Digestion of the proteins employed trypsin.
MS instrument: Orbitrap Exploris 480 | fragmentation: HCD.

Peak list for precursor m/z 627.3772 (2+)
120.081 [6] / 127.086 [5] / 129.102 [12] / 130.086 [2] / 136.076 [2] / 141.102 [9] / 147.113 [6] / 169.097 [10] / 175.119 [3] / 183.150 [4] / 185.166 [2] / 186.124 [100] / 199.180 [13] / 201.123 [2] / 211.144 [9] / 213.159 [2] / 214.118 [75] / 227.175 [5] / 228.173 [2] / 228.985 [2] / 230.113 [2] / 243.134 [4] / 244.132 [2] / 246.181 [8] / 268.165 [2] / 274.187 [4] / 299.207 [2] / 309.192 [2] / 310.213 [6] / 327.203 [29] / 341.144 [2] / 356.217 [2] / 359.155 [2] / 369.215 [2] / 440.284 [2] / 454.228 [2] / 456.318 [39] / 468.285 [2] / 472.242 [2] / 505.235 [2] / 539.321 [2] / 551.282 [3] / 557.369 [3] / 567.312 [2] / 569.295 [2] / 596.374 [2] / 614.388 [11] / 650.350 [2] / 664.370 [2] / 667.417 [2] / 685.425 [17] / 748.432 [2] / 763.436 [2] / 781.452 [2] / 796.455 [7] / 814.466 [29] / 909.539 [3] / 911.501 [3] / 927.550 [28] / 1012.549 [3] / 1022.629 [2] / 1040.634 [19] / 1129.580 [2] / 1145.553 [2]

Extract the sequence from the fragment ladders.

The neutral mass is 1252.740 Da for the 2+ precursor at m/z 627.3772.

y series read C-terminus first; origin at water plus a proton (19.018):
y1 147.113: +128.095 = K
y2 246.181: +99.068 = V
y4 456.318: +210.137 = a gap (could be L/I + P, in either order)
y5 557.369: +101.051 = T
y6 614.388: +57.019 = G
y7 685.425: +71.037 = A
y8 814.466: +129.041 = E
y9 927.550: +113.084 = L/I
y10 1040.634: +113.084 = L/I
How far from the last y ion to MH+? 213.11 = a gap (could be G + R, or N + V, in either order)

With a proton (1.007) as the starting point, the b ladder from the N-terminus reads:
b2 214.118: +213.111 = a gap (could be G + R, or N + V, in either order)
b3 327.203: +113.085 = L/I
b4 440.284: +113.081 = L/I

These singly charged ions give only part of the sequence: <gap 213.111>LLEAGT<gap 210.137>VK. Each L may be isoleucine.

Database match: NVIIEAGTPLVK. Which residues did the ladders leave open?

213.111 = NV (calculated 213.111)
210.137 = PL (calculated 210.137)
Whole peptide: calculated 1252.739 Da, measured 1252.740.

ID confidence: 0.99
Identified fragments:
y1: 147.113
y2: 246.181
y4: 456.318
y5: 557.369
y6: 614.388
y7: 685.425
y8: 814.466
y9: 927.550
y10: 1040.634
b2: 214.118
b3: 327.203
b4: 440.284
y1-H2O: 129.102
y1-NH3: 130.086
y6-H2O: 596.374
y7-H2O: 667.417
y8-H2O: 796.455
y9-H2O: 909.539
y10-H2O: 1022.629
b3-H2O: 309.192
a2: 186.124
a3: 299.207
int PL-CO: 183.150
int VI-CO: 185.166
int II-CO: 199.180
int PL: 211.144
int VI: 213.159
int II: 227.175
int AGT: 230.113
int IE: 243.134
int PLV: 310.213
int IIE: 356.217
int EAGT: 359.155
int GTPL: 369.215